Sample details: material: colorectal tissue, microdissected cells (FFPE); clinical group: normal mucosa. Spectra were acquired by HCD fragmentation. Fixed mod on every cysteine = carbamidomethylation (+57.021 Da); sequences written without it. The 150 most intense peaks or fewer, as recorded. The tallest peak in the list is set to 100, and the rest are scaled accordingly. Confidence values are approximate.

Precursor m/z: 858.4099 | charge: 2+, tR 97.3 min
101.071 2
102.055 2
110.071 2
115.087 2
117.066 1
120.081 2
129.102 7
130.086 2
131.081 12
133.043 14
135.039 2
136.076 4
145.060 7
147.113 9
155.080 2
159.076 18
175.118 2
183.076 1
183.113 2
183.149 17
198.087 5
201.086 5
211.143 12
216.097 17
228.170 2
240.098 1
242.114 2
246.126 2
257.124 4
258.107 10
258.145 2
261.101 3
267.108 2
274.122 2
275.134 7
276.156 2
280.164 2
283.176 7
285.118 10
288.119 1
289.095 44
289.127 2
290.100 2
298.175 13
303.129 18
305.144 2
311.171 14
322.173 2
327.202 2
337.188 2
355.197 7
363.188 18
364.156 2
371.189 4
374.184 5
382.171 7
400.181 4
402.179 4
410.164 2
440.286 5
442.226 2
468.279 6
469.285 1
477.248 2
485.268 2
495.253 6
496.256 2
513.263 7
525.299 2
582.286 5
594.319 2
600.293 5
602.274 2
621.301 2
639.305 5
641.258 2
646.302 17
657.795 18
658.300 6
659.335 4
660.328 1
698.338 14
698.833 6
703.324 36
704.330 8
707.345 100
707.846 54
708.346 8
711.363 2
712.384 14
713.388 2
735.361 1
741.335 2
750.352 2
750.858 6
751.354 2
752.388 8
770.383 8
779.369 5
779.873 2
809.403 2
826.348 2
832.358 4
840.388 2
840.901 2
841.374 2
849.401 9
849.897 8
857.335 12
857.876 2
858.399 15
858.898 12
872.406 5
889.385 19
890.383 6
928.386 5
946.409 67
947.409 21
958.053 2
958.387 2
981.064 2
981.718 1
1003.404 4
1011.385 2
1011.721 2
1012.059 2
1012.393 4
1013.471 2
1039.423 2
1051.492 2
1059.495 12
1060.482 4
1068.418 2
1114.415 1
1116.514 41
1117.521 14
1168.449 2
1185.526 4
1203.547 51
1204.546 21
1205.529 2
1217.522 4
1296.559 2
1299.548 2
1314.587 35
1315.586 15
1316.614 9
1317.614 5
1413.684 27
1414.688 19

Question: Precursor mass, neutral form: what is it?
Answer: 1714.805 Da, i.e. (m/z − 1.00728) × 2.

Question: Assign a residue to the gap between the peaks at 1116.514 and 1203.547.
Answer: They sit 87.033 apart, and that matches serine (S) (residue mass 87.032).

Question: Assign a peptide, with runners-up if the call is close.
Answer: SAGSPLSGLGGEGPGESEK
Confidence: almost certain
Lower-ranked matches: none

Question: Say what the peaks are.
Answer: 707.345 [y15^2], 946.409 [y10], 707.846 [y15^2+i], 1203.547 [y13], 1116.514 [y12], 703.324 [y7], 1413.684 [y15], 1204.546 [y13+i], 947.409 [y10+i], 889.385 [y9], 1414.688 [y15+i], 159.076 [b2], 303.129 [b4], 363.188 [y3], 216.097 [b3], 646.302 [y6], 183.149 [PL-CO internal], 858.399 [prec^2], 1117.521 [y12+i], 698.338 [y15-H2O^2], 298.175 [SPL internal], 211.143 [PL internal], 1059.495 [y11], 131.081 [a2], 858.898 [prec^2+i], 285.118 [b4-H2O], 1316.614 [y14], 849.401 [prec-H2O^2], 147.113 [y1], 752.388 [b9-H2O], 704.330 [y7+i], 849.897 [prec-H2O^2+i], 708.346 [y15^2+2i], 355.197 [GSPL internal], 382.171 [b5-H2O], 513.263 [b6], 145.060 [GS internal], 275.134 [a4], 129.102 [y1-H2O], 750.858 [y16^2], 698.833 [y15-H2O^2+i], 890.383 [y9+i], 495.253 [b6-H2O], 468.279 [PLSGL internal], 582.286 [b7-H2O], 639.305 [b8-H2O], 198.087 [b3-H2O], 600.293 [b7], 928.386 [y10-H2O], 1317.614 [y14+i], 779.369 [y17^2], 1185.526 [y13-H2O], 832.358 [y8], 400.181 [b5], 280.164 [SPL-H2O internal], 809.403 [b10-H2O], 751.354 [y16^2+i], 602.274 [y13^2], 130.086 [y1-NH3], 1013.471 [b12], 779.873 [y17^2+i], 242.114 [GSP internal], 102.055 [E immonium], 276.156 [y2], 485.268 [a6], 155.080 [GP internal], 258.145 [y2-H2O], 525.299 [PLSGLG internal], 496.256 [b6-H2O+i], 469.285 [PLSGL internal+i], 117.066 [GS-CO internal]

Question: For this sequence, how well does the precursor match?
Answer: The calculated m/z comes out at 858.4078, for an error of +2.5 ppm.